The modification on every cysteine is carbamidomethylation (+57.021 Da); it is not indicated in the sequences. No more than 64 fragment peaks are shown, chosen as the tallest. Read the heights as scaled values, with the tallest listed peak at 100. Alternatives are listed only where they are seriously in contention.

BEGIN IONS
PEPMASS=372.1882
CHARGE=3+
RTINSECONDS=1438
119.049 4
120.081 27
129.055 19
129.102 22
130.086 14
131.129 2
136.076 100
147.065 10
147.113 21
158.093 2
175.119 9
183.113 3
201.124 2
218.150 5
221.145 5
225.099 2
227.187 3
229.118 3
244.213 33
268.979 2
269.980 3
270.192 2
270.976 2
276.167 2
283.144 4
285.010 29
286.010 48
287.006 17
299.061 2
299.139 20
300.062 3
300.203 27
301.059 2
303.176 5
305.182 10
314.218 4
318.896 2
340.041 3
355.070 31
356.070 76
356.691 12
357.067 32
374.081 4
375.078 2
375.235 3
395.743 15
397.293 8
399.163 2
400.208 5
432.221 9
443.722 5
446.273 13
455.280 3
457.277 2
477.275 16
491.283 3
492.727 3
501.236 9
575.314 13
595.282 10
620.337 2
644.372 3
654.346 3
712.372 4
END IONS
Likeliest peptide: LDSSHEGITR (prob. 0.90)
Elemental formula: C45H75N15O18
Calculated monoisotopic mass: 1113.5415 Da
Matched intensity: 11%
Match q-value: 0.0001
Protein's organism: Entamoeba histolytica
Neutral mass: 1113.543 Da
Residues the ladder does not order: G7-I8
Peak labels:
mz,ion
175.12,y1
276.17,y2
446.27,y4
575.31,y5
712.37,y6
356.69,y6^2+
400.21,y7^2+
443.72,y8^2+
501.24,y9^2+
229.12,b2
158.09,y1-17
492.73,y9-17^2+
201.12,a2

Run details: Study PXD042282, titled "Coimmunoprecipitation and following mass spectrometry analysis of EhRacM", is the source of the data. Biological source: Entamoeba histolytica HM-1:IMSS. Recorded for this sample: strain: HM-1:IMSS; material: trophozoites; genotype: empty vector (pEhEx-HA mock); treatment: DSP crosslinking; medium: BIS medium; extract: anti-HA co-immunoprecipitation eluate. Protease: trypsin. Tandem mass spectra were obtained on Orbitrap Fusion Lumos.